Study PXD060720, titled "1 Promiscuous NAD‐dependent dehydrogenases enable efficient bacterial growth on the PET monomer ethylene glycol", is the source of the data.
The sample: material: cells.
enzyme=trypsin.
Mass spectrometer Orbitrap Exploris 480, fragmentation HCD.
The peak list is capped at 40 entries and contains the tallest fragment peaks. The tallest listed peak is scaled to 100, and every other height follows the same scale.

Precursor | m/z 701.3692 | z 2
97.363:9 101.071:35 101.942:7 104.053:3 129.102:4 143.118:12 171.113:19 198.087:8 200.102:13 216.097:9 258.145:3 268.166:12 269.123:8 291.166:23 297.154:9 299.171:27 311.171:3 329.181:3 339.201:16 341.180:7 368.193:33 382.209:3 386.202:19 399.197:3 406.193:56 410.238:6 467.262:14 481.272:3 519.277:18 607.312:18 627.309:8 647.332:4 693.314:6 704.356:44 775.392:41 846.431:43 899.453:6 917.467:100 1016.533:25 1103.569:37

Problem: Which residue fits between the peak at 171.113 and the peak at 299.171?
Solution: Measured gap 128.058 versus residue mass 128.059: a match to glutamine (Q).

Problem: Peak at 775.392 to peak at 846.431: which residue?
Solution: Delta = 71.039; match: alanine (A) (residue mass 71.037).

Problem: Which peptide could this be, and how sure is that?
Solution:
1) VAQSVAAAGQIN(deam)GSK: 0.99

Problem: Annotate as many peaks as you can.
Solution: y10 (917.467); y4 (406.193); y7 (704.356); y9 (846.431); y8 (775.392); y12 (1103.569); immonium Q (101.071); b4-H2O (368.193); b3 (299.171); y11 (1016.533); y3 (291.166); b4 (386.202); b2 (171.113); y13-H2O^2 (607.312); y5 (519.277); b5-H2O (467.262); int(AQ) (200.102); a2 (143.118); int(QS) (216.097); int(QS-H2O) (198.087); y10-H2O (899.453); y1-H2O (129.102); y6 (647.332); int(SVA) (258.145); int(SVAA) (329.181)

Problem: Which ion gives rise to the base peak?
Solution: m/z 917.467 is identified as y10, representing the last 10 residues (AAAGQINGSK), charge 1+.

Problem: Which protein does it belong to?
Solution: Phosphate acyltransferase (plsX, A1B363), residues 351 to 365.